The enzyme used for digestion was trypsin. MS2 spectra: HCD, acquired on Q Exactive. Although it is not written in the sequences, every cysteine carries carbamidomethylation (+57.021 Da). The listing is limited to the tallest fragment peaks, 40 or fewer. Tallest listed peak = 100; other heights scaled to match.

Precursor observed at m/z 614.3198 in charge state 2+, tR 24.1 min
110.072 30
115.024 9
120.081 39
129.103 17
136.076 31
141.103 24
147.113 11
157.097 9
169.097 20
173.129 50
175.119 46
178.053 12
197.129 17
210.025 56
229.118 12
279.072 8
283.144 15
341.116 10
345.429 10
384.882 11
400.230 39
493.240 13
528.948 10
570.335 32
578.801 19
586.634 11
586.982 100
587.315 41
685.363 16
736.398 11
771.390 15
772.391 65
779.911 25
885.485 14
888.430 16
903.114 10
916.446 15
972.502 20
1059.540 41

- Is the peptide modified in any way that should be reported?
  No, nothing to report.

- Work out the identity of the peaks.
  - 175.12: y_1 +R
- 400.23: y_3 +PQ
- 570.34: y_5 +AV
- 685.36: y_6 +D
- 772.39: y_7 +S
- 885.49: y_8 +L
- 972.50: y_9 +S
- 1059.54: y_10 +S
- 578.80: y_11++ +P
- 169.10: b_2 +AP
- 141.10: a_2

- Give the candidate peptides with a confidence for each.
  APSSLSDAVPQR - 0.99